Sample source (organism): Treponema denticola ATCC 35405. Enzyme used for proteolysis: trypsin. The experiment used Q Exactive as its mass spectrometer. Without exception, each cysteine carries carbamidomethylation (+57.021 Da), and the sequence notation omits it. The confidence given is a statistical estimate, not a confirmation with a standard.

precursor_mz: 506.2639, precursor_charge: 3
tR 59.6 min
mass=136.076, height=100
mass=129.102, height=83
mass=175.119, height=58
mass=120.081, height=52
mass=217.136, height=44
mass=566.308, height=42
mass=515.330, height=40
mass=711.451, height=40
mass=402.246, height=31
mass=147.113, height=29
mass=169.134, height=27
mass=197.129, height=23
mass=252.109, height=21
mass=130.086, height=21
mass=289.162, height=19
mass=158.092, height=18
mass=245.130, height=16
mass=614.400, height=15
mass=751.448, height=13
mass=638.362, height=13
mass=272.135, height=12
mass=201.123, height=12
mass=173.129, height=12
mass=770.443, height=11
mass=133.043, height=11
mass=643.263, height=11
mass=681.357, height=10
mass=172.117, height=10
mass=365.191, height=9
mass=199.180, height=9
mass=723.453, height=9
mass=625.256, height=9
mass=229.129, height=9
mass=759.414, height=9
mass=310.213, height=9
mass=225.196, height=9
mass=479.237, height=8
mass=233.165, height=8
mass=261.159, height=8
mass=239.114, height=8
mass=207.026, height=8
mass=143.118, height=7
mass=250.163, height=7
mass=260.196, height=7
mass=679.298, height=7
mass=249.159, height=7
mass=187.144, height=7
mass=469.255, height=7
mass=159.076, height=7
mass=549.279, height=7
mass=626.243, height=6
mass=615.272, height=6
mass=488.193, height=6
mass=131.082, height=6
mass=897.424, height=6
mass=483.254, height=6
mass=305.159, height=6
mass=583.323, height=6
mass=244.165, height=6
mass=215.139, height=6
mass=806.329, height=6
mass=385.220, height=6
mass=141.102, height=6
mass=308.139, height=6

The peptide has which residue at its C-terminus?
That is arginine (R).

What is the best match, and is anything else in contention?
* CPFTHYPVIIGGR	0.99

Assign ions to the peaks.
175.119 y1 | 289.162 y3 | 402.246 y4 | 515.330 y5 | 614.400 y6 | 711.451 y7 | 643.263 b5 | 806.329 b6 | 158.092 y1-NH3 | 272.135 y3-NH3 | 385.220 y4-NH3 | 488.193 b4-H2O | 625.256 b5-H2O | 133.043 a1 | 615.272 a5 | 169.134 internal PV-CO | 197.129 internal PV | 239.114 internal TH | 245.130 internal PF | 310.213 internal PVI | 120.081 imm(F) | 136.076 imm(Y)